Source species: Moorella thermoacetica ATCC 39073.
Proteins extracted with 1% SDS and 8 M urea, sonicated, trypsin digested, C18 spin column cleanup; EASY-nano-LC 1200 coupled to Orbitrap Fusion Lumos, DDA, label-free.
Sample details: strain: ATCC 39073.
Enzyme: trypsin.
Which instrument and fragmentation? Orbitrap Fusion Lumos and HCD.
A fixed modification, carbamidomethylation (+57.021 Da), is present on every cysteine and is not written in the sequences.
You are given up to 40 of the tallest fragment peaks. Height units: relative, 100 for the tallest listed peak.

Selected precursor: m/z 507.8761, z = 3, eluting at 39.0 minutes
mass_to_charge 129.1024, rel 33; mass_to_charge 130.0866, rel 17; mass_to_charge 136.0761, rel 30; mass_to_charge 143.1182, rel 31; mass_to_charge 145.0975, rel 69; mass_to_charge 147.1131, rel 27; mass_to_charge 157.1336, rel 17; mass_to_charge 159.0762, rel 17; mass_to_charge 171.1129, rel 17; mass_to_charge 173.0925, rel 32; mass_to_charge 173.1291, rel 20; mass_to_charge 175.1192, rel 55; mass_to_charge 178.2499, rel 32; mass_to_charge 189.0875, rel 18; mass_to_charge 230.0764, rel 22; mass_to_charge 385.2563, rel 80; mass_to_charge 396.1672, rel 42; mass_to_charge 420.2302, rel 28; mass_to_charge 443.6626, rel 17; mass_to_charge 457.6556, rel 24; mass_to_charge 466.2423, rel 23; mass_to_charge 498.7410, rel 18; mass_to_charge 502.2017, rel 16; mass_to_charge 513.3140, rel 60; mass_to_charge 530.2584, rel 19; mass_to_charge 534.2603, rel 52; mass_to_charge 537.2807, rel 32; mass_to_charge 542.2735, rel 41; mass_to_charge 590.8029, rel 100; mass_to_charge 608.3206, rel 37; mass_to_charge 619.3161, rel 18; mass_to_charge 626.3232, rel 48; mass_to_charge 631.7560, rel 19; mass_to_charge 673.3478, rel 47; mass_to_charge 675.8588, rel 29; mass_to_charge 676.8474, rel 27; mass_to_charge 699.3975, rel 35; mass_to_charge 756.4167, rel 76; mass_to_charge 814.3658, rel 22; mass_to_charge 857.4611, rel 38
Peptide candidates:
1. DTSTAAEAEAAYQR + a calcium ion in place of two protons (+37.947 Da) (site open) | 0.40
Peak labels:
y1 175.1192
y3 466.2423
y4 537.2807
y5 608.3206
a2 189.0875
parent-NH3+++ 502.2017
Y immonium 136.0761